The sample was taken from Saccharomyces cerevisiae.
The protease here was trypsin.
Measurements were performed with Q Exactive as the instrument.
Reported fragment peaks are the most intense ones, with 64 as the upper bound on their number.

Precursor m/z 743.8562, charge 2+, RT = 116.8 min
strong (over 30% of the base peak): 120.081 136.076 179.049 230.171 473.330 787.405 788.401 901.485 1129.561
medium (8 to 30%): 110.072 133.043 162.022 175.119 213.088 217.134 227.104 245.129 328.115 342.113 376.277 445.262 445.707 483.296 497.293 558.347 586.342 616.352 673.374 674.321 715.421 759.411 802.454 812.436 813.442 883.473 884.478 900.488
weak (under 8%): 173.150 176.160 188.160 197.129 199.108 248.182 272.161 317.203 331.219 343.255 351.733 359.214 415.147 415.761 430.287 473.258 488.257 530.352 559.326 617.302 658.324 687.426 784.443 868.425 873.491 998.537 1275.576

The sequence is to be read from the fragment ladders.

At charge 2+, a precursor m/z of 743.8562 gives a neutral mass of 1485.698 Da.

For the b series, read from the N-terminus and start from a proton (1.007):
b1 317.203: +316.196 = S with the terminal +229.16
b2 445.262: +128.059 = Q
b3 558.347: +113.085 = L/I
b4 673.374: +115.027 = D
b5 788.401: +115.027 = D
b6 901.485: +113.084 = L/I
b7 998.537: +97.052 = P
What is left from the last b ion to MH+ less water: 470.16 = an unresolved gap

Sequence with mass gaps: [TMT6plex]-SQLDDLP{470.16}. L is written for L/I.

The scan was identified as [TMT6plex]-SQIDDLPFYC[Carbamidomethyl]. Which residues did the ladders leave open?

FYC[Carbamidomethyl] accounts for the 470.16 gap (calc. 470.162).
Its calculated mass is 1485.701 Da, and the precursor gives 1485.698.

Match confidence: almost certain
Matched peaks: 120.081 is Imm-F, 133.043 is Imm-C(cam), 136.076 is Imm-Y, 179.049 is y1, 230.171 is whole tag, 317.203 is b1, 342.113 is y2, 445.262 is b2, 530.352 is a3, 558.347 is b3, 673.374 is b4, 788.401 is b5, 873.491 is a6, 883.473 is b6-H2O, 884.478 is b6-H2O M+1, 901.485 is b6, 998.537 is b7